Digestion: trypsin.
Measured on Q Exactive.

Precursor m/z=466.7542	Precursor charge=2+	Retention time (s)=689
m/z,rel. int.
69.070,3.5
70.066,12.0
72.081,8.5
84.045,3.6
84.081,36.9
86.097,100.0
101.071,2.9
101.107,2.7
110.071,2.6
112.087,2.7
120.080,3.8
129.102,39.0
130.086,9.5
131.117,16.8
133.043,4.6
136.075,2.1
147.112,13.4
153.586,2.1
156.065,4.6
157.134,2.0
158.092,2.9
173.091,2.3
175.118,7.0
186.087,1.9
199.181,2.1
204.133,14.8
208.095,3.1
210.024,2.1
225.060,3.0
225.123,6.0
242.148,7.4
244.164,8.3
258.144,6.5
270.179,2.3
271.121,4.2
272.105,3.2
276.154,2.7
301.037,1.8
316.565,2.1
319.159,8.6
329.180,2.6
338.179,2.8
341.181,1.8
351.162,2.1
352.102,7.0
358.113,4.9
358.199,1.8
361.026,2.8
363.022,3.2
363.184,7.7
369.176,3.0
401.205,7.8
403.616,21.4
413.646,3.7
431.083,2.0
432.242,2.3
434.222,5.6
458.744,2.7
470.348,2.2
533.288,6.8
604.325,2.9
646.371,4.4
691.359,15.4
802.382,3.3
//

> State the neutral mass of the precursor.
Multiplying (m/z − 1.00728) by 2 gives a neutral mass of 931.494 Da.

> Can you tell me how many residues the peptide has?
A total of 9 residues.

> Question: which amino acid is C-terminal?
Lysine (K)

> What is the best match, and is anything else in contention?
IQSGLASEK
Estimated confidence: 99%

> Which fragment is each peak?
86.097 imm L/I | 129.102 y1-H2O | 84.081 imm K-NH3 | 691.359 y7 | 147.112 y1 | 130.086 y1-NH3 | 401.205 y8-H2O^2+ | 363.184 y3 | 242.148 b2 | 258.144 y2-H2O | 225.123 b2-NH3 | 434.222 y4 | 84.045 imm E-H2O | 802.382 y8-NH3 | 369.176 b4-NH3 | 604.325 y6 | 101.071 imm Q | 101.107 imm K | 276.154 y2 | 329.180 b3

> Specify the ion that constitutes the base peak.
That peak, m/z 86.097, is imm L/I: the immonium ion of leucine or isoleucine.